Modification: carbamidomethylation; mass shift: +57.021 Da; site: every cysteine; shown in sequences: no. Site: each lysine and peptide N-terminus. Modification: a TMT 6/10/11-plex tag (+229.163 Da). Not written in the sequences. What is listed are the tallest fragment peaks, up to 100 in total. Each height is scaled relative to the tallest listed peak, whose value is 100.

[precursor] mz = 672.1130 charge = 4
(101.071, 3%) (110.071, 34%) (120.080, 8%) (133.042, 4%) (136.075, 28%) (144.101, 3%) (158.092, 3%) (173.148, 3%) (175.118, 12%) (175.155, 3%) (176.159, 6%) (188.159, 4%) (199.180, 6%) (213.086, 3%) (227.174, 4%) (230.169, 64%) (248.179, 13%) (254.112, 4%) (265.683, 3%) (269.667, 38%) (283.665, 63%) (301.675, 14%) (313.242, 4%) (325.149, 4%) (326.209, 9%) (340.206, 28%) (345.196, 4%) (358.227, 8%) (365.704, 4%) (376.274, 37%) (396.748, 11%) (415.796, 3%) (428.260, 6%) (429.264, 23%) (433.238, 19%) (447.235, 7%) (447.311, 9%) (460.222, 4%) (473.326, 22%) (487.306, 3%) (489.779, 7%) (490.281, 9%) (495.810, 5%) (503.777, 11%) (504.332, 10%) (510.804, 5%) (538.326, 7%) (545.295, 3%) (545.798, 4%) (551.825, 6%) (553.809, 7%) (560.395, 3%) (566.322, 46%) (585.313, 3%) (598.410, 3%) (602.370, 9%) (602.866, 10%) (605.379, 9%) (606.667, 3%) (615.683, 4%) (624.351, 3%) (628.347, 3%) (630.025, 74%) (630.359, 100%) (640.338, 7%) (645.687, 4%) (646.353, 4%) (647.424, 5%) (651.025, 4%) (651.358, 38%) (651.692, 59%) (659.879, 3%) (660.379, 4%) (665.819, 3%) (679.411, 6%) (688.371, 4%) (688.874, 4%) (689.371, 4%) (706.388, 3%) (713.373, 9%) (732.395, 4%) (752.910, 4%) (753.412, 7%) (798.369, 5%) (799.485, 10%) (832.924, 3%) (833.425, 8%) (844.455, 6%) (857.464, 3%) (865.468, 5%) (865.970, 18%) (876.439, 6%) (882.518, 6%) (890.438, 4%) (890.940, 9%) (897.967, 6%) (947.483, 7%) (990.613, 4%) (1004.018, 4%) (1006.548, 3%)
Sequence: QAHILLDCGEDNVCKPK via the M+1 peak (0.90)
Chemical formula: C107[13C]12H197N28[15N]3O34S2 | Calculated mass: 2683.4394 Da | Intensity explained: 38% | From protein: Integrin alpha-V (Itgav, P43406) | Residues: 619-635 | Organism: Mus musculus
Peaks accounted for: 376.274 y1 | 473.326 y2 | 415.796 y3++ | 990.613 y4 | 495.810 y4++ | 602.370 y6++ | 659.879 y7++ | 752.910 y9++ | 832.924 y10++ | 890.438 y11++ | 358.227 b1 | 429.264 b2 | 566.322 b3 | 283.665 b3++ | 679.411 b4 | 340.206 b4++ | 396.748 b5++ | 510.804 b7++ | 538.326 a3 | 101.071 imm. Q | 110.071 imm. H | 133.042 imm. C(cam) | 230.169 cleaved tag | 602.866 y6++ isotope | 660.379 y7++ isotope | 753.412 y9++ isotope | 833.425 y10++ isotope | 890.940 y11++ isotope

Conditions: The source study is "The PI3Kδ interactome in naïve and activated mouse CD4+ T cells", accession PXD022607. In terms of species, the sample is from Mus musculus. Recorded for this sample: material: CD4+ T cell blasts; extract: streptavidin affinity purification; mixed: p110δ-AviTag vs control pull-down, unstimulated vs TCR-stimulated. Cleaved with trypsin. Run on Q Exactive Plus, fragmented with HCD.